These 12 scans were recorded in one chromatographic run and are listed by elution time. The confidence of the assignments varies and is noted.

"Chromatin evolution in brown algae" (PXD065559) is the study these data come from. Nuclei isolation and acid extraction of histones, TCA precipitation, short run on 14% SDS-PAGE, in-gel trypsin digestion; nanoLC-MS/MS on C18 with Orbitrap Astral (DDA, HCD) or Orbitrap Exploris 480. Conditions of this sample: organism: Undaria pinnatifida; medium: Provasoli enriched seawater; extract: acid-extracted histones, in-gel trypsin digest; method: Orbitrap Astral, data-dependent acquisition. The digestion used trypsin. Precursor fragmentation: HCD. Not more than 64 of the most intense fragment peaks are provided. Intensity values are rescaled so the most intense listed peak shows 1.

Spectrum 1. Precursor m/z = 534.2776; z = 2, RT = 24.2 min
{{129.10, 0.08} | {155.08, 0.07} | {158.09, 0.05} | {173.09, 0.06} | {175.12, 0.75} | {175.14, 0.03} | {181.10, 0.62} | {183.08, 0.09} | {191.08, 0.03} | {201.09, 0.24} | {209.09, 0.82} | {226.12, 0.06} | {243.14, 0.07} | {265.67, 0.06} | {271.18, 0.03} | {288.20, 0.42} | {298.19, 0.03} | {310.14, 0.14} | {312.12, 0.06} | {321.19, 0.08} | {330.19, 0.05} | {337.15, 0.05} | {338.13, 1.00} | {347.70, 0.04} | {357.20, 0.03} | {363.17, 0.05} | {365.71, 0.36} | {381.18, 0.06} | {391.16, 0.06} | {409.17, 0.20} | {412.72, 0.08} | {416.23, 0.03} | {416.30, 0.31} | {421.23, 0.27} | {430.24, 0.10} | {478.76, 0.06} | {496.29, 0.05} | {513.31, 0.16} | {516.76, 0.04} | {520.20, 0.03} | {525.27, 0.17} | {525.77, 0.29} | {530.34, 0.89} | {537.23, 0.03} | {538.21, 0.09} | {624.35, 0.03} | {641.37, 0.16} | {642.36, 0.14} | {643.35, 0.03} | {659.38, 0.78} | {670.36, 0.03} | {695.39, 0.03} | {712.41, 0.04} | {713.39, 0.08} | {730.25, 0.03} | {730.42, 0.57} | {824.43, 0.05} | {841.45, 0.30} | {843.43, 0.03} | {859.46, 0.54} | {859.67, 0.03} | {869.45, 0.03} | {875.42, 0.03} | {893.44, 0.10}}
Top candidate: (pyro)-QPEAENKIR [0.99]
Backbone bonds with an ion: 8 of 8 | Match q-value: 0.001 | Order taken from the database: none
Assigned peaks: {"158.09": "y1-17", "173.09": "EA-28 internal", "175.12": "y1", "181.10": "a2", "183.08": "EA-18 internal", "191.08": "b2-18", "201.09": "EA internal", "209.09": "b2", "243.14": "NK internal", "265.67": "y4^2", "271.18": "y2-17", "288.20": "y2", "310.14": "a3", "321.19": "y5-18^2", "330.19": "y5^2", "338.13": "b3", "357.20": "y6-17^2", "365.71": "y6^2", "381.18": "a4", "391.16": "b4-18", "409.17": "b4", "416.30": "y3", "421.23": "y7-18^2", "430.24": "y7^2", "478.76": "y8^2", "513.31": "y4-17", "520.20": "b5-18", "525.27": "precursor-18^2", "525.77": "precursor-17^2", "530.34": "y4", "538.21": "b5", "641.37": "y5-18", "642.36": "y5-17", "659.38": "y5", "712.41": "y6-18", "713.39": "y6-17", "730.42": "y6", "841.45": "y7-18", "859.46": "y7", "875.42": "b8-18", "893.44": "b8"}

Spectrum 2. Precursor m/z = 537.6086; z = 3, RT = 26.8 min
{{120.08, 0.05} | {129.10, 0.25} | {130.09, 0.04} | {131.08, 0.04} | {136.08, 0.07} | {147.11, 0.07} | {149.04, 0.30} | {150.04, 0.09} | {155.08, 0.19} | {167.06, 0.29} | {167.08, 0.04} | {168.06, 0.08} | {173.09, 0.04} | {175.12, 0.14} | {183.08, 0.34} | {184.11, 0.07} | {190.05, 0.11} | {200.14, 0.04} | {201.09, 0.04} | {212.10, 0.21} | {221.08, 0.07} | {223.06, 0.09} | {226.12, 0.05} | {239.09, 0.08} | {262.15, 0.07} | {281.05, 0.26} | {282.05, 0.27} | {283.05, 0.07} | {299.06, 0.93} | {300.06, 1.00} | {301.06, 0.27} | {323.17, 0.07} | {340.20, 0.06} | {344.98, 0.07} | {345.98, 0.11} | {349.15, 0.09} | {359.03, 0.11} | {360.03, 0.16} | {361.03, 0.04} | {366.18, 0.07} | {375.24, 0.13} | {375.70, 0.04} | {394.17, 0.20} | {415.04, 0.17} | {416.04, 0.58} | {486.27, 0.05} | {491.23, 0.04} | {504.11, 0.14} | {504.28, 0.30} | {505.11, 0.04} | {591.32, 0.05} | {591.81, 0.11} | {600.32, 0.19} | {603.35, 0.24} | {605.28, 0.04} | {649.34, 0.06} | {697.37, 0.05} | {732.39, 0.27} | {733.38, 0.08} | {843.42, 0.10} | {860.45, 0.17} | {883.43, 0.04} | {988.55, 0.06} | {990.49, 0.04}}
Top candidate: (ac)-TGPNPNKQEVEISR [0.99]
Backbone bonds with an ion: 10 of 13 | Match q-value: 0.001 | Order taken from the database: T1-G2, P3-N4, P5-N6
Assigned peaks: {"173.09": "a2", "175.12": "y1", "183.08": "b2-18", "201.09": "b2", "262.15": "y2", "366.18": "GPNP internal", "375.24": "y3", "394.17": "b4-18", "486.27": "y4-18", "504.28": "y4", "591.32": "y10-18^2", "591.81": "y10-17^2", "600.32": "y10^2", "603.35": "y5", "732.39": "y6", "843.42": "y7-17", "860.45": "y7", "988.55": "y8"}

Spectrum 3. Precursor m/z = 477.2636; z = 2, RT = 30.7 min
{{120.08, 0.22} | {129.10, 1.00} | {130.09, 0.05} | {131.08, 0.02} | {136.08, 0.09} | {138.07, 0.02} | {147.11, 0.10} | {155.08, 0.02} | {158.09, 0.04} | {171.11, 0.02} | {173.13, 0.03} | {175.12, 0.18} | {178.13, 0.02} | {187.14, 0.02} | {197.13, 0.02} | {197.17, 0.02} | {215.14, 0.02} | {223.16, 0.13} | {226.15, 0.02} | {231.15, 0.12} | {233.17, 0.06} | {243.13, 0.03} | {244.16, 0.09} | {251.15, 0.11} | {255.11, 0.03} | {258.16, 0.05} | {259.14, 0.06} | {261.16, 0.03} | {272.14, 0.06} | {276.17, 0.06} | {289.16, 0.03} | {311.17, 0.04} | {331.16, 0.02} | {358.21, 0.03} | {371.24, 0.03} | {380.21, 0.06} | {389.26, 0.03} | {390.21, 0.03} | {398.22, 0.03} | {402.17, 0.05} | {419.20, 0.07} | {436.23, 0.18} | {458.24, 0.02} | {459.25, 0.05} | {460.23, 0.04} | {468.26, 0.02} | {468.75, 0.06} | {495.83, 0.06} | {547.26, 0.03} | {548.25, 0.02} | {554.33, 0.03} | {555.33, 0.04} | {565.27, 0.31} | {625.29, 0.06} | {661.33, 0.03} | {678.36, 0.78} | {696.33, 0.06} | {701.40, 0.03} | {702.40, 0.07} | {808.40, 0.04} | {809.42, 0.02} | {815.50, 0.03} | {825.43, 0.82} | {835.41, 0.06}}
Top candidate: KFIEFNR [0.99]
Backbone bonds with an ion: 6 of 6 | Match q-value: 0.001 | Order taken from the database: none
Assigned peaks: {"120.08": "F immonium", "158.09": "y1-17", "175.12": "y1", "215.14": "IE-28 internal", "233.17": "FI-28 internal", "243.13": "IE internal", "258.16": "b2-18", "259.14": "b2-17", "261.16": "FI internal", "272.14": "y2-17", "276.17": "b2", "289.16": "y2", "371.24": "b3-18", "389.26": "b3", "390.21": "b6^2", "419.20": "y3-17", "436.23": "y3", "468.26": "precursor-18^2", "468.75": "precursor-17^2", "547.26": "y4-18", "548.25": "y4-17", "565.27": "y4", "661.33": "y5-17", "678.36": "y5", "808.40": "y6-17", "825.43": "y6"}

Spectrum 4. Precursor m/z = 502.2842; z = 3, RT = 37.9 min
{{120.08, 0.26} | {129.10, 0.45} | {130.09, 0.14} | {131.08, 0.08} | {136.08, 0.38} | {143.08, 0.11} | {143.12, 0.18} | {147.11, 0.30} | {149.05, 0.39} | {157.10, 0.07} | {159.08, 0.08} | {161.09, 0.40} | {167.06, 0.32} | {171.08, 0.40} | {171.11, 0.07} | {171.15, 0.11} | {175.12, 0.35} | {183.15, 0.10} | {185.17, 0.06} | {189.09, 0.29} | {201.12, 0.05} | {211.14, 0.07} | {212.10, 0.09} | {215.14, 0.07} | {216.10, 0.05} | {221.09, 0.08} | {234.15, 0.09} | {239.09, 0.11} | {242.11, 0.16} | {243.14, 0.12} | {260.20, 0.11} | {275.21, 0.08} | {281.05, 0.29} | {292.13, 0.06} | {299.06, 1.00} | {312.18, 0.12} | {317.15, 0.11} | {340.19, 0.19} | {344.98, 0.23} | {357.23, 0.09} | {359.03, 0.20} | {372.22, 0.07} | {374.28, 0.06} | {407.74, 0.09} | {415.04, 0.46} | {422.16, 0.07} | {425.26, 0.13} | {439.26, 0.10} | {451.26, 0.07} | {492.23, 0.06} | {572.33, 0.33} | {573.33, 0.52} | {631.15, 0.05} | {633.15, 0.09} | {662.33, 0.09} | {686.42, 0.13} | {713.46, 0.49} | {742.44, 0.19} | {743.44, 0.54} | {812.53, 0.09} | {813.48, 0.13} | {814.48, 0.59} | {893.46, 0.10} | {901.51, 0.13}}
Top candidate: VGGSTYQVPIEVKK [0.90]
Backbone bonds with an ion: 6 of 13 | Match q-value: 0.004 | Order taken from the database: V1-G2, G3-Q7, P9-E11
Assigned peaks: {"129.10": "a2", "130.09": "y1-17", "136.08": "Y immonium", "147.11": "y1", "157.10": "b2", "275.21": "y2", "357.23": "y6^2", "374.28": "y3", "713.46": "y6", "812.53": "y7"}

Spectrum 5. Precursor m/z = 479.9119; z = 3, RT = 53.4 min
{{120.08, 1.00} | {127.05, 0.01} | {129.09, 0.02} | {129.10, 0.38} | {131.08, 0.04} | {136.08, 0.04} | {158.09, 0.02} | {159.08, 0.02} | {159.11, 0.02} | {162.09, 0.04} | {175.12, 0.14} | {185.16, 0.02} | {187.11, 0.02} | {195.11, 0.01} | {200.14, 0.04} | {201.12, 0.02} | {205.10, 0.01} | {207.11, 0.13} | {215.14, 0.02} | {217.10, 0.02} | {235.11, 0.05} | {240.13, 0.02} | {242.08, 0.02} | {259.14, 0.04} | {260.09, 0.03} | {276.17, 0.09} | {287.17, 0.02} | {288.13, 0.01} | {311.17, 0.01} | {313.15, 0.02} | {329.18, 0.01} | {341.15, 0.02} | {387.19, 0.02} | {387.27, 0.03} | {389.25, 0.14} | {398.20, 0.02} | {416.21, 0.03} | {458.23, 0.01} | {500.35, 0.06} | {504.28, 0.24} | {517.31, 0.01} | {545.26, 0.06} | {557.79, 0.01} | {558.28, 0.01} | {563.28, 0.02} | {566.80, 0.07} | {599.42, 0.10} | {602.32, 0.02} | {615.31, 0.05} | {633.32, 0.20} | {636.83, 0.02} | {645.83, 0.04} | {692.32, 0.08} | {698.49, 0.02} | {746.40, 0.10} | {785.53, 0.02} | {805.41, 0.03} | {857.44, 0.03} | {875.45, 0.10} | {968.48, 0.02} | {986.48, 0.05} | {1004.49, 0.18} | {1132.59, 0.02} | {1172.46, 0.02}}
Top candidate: FSAKEELEDLTR [0.99]
Backbone bonds with an ion: 11 of 11 | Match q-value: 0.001 | Order taken from the database: none
Assigned peaks: {"120.08": "F immonium", "131.08": "SA-28 internal", "158.09": "y1-17", "159.08": "SA internal", "175.12": "y1", "200.14": "AK internal", "207.11": "a2", "215.14": "LT internal", "217.10": "b2-18", "235.11": "b2", "259.14": "y2-17", "276.17": "y2", "287.17": "SAK internal", "288.13": "b3-18", "311.17": "AKE-18 internal", "329.18": "AKE internal", "387.19": "KEE internal", "389.25": "y3", "416.21": "SAKE internal", "458.23": "AKEE internal", "504.28": "y4", "557.79": "y9-18^2", "558.28": "y9-17^2", "563.28": "b5", "566.80": "y9^2", "602.32": "y10^2", "615.31": "y5-18", "633.32": "y5", "636.83": "y11-18^2", "645.83": "y11^2", "692.32": "b6", "746.40": "y6", "805.41": "b7", "857.44": "y7-18", "875.45": "y7", "986.48": "y8-18", "1004.49": "y8", "1132.59": "y9"}

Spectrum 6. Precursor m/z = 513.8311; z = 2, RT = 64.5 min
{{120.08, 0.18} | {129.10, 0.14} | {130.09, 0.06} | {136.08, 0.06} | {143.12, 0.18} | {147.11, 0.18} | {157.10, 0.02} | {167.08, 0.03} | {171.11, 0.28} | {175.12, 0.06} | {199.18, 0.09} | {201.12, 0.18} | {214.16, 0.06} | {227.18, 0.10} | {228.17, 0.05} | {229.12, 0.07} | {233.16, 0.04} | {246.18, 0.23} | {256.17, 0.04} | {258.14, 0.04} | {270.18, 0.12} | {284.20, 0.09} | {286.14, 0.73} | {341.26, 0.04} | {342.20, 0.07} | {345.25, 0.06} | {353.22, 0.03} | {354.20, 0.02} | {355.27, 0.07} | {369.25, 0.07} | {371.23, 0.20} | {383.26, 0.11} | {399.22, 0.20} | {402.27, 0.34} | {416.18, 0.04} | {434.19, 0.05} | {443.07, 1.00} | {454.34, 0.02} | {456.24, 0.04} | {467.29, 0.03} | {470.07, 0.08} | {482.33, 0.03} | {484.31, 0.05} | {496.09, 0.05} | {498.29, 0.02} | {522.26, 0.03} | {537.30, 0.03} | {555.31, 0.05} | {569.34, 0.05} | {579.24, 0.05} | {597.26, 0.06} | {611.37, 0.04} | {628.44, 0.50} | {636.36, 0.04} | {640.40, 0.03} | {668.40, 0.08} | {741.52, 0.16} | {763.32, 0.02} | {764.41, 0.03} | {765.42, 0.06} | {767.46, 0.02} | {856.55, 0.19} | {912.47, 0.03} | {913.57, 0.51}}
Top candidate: LGDIIIGVVK [0.99]
Backbone bonds with an ion: 8 of 9 | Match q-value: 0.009 | Order taken from the database: none
Assigned peaks: {"129.10": "y1-18", "130.09": "y1-17", "143.12": "a2", "147.11": "y1", "157.10": "GV internal", "171.11": "b2", "199.18": "II-28 internal", "201.12": "DI-28 internal", "227.18": "II internal", "228.17": "y2-18", "229.12": "DI internal", "246.18": "y2", "256.17": "GVV internal", "258.14": "a3", "270.18": "IGV internal", "284.20": "IIG internal", "286.14": "b3", "342.20": "DII internal", "345.25": "y3", "369.25": "IGVV internal", "371.23": "a4", "383.26": "IIGV internal", "399.22": "b4", "402.27": "y4", "628.44": "y6", "741.52": "y7", "856.55": "y8", "913.57": "y9"}

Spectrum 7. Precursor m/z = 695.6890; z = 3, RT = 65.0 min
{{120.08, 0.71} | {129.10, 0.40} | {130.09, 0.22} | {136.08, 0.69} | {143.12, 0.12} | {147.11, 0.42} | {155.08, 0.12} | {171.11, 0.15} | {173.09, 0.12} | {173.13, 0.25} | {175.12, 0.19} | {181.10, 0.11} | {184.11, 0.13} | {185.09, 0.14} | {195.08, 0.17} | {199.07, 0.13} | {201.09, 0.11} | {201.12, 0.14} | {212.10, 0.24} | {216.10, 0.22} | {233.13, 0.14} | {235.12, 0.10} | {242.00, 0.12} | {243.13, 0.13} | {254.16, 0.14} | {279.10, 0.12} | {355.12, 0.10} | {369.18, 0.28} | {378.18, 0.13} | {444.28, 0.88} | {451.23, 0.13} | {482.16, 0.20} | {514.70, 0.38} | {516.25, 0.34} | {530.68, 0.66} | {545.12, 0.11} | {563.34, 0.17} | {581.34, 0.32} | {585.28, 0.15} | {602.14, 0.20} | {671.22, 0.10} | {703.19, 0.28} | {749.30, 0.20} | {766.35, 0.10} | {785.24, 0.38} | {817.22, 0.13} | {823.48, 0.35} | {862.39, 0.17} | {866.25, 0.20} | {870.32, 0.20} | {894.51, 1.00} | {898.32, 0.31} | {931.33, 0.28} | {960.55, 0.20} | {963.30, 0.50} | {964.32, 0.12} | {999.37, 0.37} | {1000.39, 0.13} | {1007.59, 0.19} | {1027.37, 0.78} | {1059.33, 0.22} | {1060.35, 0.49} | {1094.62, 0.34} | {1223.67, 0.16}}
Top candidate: NPTTYDGLESIAEIHPSIK [0.99]
Backbone bonds with an ion: 10 of 18 | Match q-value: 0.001 | Order taken from the database: N1-P2, T3-G7, E13-I14, P16-I18
Assigned peaks: {"129.10": "y1-18", "130.09": "y1-17", "136.08": "Y immonium", "147.11": "y1", "184.11": "a2", "195.08": "b2-17", "212.10": "b2", "444.28": "y4", "451.23": "AEIH internal", "563.34": "y5-18", "581.34": "y5", "749.30": "b7", "823.48": "y7", "862.39": "b8", "894.51": "y8", "1007.59": "y9", "1094.62": "y10", "1223.67": "y11"}

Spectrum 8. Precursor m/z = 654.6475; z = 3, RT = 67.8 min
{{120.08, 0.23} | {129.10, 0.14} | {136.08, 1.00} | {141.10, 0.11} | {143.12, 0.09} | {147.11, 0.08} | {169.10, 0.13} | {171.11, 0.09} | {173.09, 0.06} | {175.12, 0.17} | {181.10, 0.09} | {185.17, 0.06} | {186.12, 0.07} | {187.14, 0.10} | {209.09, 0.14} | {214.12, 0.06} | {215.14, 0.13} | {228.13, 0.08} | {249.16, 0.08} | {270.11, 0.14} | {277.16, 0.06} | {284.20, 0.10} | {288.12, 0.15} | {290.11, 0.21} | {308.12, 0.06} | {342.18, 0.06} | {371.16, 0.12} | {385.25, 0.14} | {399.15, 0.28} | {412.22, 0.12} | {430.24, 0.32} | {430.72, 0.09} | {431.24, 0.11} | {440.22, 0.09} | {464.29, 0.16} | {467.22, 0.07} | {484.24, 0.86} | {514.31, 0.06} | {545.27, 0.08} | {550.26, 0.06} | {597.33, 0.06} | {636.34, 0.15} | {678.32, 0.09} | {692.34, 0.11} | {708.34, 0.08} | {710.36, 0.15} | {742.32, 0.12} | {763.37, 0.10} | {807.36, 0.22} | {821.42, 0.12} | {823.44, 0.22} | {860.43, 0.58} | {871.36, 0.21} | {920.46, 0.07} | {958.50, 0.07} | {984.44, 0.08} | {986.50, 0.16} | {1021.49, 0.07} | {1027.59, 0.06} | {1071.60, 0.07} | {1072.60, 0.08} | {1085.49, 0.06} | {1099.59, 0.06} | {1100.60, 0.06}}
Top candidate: GSYLNVTAATIEQM(ox)YER [0.90]
Backbone bonds with an ion: 7 of 16 | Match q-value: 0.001 | Order taken from the database: G1-Y3, L4-A9, Q13-M14, Y15-E16
Assigned peaks: {"136.08": "Y immonium", "175.12": "y1", "290.11": "b3-18", "308.12": "b3", "467.22": "y3", "550.26": "y4-64", "678.32": "y5-64", "742.32": "y5", "807.36": "y6-64", "871.36": "y6", "984.44": "y7", "1085.49": "y8"}

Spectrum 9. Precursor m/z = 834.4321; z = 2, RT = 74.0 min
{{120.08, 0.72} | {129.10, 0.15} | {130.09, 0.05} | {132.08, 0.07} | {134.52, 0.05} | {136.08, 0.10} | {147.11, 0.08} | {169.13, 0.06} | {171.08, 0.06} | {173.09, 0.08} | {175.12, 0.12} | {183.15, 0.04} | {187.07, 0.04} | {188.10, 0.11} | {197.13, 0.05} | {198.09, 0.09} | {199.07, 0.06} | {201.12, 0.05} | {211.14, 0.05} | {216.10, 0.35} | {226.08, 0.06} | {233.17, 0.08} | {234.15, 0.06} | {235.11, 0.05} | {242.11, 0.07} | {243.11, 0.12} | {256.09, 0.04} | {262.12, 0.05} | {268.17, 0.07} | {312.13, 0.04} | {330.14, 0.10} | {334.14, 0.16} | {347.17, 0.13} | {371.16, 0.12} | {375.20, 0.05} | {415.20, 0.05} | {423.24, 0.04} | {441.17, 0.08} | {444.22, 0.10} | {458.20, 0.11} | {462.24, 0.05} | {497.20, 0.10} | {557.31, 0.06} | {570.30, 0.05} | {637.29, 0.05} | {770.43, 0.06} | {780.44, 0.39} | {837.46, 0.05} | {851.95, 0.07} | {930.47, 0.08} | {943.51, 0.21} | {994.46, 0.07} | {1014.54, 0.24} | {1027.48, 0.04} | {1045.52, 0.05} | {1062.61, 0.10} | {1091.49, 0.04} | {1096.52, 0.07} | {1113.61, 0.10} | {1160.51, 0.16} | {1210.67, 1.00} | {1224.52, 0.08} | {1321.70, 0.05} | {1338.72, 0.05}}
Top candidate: NTNQPVAYPIFTFR [0.99]
Backbone bonds with an ion: 10 of 13 | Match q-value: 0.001 | Order taken from the database: N1-T2, P9-I10, T12-F13
Assigned peaks: {"120.08": "F immonium", "136.08": "Y immonium", "169.13": "PV-28 internal", "175.12": "y1", "183.15": "PI-28 internal", "188.10": "a2", "197.13": "PV internal", "198.09": "b2-18", "199.07": "b2-17", "211.14": "PI internal", "216.10": "b2", "235.11": "AY internal", "243.11": "NQ internal", "268.17": "PVA internal", "312.13": "b3-18", "330.14": "b3", "423.24": "y3", "441.17": "b4-17", "458.20": "b4", "557.31": "y9^2", "570.30": "y4", "637.29": "b6-17", "780.44": "y6", "943.51": "y7", "1014.54": "y8", "1113.61": "y9", "1210.67": "y10", "1321.70": "y11-17", "1338.72": "y11"}

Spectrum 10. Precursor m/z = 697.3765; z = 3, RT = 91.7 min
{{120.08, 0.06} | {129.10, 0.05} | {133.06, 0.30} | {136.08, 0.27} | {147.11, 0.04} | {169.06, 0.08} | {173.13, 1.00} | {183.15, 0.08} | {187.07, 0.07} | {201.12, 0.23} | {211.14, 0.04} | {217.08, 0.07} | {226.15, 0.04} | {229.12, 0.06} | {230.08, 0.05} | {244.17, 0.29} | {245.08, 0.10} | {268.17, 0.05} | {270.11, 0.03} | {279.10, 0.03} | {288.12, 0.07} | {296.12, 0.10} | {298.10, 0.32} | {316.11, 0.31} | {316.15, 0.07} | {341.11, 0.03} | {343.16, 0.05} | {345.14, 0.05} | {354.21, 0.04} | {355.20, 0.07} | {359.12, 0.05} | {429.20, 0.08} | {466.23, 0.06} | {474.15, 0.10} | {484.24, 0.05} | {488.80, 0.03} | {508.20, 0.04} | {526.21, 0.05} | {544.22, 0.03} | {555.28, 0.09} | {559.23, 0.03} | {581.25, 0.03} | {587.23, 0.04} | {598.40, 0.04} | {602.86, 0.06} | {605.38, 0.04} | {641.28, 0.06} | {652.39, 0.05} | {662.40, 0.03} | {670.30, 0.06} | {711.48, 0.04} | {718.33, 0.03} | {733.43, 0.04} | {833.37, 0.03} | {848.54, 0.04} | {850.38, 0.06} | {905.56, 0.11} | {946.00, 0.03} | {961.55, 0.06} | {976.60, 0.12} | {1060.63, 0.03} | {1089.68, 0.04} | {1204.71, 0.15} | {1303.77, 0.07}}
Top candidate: SLDENDLVDIAGHILLQPK [0.99]
Backbone bonds with an ion: 13 of 18 | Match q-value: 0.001 | Order taken from the database: S1-L2, E4-N5, D6-L7, L15-Q17
Assigned peaks: {"129.10": "y1-18", "147.11": "y1", "173.13": "a2", "201.12": "b2", "217.08": "DE-28 internal", "226.15": "y2-18", "229.12": "LD internal", "230.08": "ND internal", "244.17": "y2", "245.08": "DE internal", "316.15": "b3", "341.11": "DEN-18 internal", "343.16": "NDL internal", "354.21": "y3-18", "355.20": "y3-17", "359.12": "DEN internal", "474.15": "DEND internal", "488.80": "y9^2", "559.23": "b5", "598.40": "y5", "602.86": "y11^2", "652.39": "y12^2", "711.48": "y6", "848.54": "y7", "905.56": "y8", "976.60": "y9", "1089.68": "y10", "1204.71": "y11", "1303.77": "y12"}

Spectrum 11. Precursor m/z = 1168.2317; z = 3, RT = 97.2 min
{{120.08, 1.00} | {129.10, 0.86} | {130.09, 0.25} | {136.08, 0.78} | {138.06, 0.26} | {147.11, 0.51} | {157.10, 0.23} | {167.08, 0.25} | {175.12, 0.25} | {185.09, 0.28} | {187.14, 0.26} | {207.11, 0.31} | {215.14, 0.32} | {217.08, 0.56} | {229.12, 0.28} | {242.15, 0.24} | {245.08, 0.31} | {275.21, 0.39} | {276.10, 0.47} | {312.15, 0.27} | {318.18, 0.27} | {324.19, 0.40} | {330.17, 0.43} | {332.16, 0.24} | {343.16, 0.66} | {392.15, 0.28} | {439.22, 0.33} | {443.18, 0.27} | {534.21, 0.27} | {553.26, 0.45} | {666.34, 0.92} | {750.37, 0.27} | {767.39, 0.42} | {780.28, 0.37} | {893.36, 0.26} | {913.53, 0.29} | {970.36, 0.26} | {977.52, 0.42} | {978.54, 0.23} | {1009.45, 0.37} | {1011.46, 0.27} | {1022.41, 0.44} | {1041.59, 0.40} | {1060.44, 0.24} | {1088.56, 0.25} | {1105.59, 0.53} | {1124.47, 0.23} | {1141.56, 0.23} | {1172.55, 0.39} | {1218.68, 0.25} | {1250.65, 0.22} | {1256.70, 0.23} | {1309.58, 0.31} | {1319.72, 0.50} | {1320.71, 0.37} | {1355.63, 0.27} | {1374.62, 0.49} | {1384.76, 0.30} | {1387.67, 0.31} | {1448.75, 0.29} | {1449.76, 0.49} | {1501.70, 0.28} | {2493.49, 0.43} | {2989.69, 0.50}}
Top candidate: QVLDNLTMEKSDLEM(ox)QYETLQEELM(ox)ALKK [0.50]; else QVLDNLTM(ox)EKSDLEMQYETLQEELM(ox)ALKK [0.40]
The site of the modification is ambiguous.
Assigned peaks (top candidate): {"129.10": "y1-18", "130.09": "y1-17", "136.08": "Y immonium", "147.11": "y1", "275.21": "y2", "324.19": "b3-17", "332.16": "LM(ox)A internal", "343.16": "LDN internal", "439.22": "b4-17", "553.26": "b5-17", "666.34": "b6-17", "767.39": "b7-17", "977.52": "y8", "1041.59": "y9-64", "1088.56": "y9-17", "1105.59": "y9", "1218.68": "y10", "1319.72": "y11", "1384.76": "y12-64", "1448.75": "y12", "1449.76": "y12 13C"}

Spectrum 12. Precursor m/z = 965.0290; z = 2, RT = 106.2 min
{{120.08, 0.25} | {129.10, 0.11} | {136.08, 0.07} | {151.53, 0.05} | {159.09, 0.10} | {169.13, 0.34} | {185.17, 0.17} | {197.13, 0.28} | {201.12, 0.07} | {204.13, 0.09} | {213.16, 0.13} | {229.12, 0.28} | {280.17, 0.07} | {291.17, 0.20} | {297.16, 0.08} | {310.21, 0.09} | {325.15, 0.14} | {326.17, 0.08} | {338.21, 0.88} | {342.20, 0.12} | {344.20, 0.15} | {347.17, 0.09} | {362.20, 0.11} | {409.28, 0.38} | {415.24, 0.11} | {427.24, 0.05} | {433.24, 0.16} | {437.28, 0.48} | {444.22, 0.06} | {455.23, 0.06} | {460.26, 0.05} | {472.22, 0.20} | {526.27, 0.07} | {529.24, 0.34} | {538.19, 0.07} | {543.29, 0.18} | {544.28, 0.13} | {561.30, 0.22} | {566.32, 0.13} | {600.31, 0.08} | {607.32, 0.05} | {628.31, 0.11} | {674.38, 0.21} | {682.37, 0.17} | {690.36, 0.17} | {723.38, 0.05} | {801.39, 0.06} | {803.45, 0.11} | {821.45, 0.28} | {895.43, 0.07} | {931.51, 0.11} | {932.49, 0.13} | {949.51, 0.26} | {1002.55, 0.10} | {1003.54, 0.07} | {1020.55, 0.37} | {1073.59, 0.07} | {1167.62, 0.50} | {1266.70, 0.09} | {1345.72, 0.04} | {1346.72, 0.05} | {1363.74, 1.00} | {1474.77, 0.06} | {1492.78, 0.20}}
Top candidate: (pyro)-QILVEPVFAQFIQAASGK [0.99]
Backbone bonds with an ion: 14 of 17 | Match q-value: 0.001 | Order taken from the database: Q1-L3, G17-K18
Assigned peaks: {"120.08": "F immonium", "129.10": "y1-18", "185.17": "LV-28 internal", "197.13": "a2", "201.12": "VE-28 internal", "204.13": "y2", "213.16": "LV internal", "229.12": "VE internal", "291.17": "y3", "310.21": "a3", "326.17": "VEP internal", "338.21": "b3", "342.20": "LVE internal", "344.20": "PVF internal", "347.17": "FAQ internal", "362.20": "y4", "409.28": "a4", "415.24": "PVFA internal", "433.24": "y5", "437.28": "b4", "460.26": "AQFI internal", "543.29": "y6-18", "544.28": "y6-17", "561.30": "y6", "566.32": "b5", "674.38": "y7", "682.37": "y13^2", "690.36": "PVFAQF internal", "821.45": "y8", "931.51": "y9-18", "932.49": "y9-17", "949.51": "y9", "1020.55": "y10", "1167.62": "y11", "1266.70": "y12", "1345.72": "y13-18", "1346.72": "y13-17", "1363.74": "y13", "1474.77": "y14-18", "1492.78": "y14"}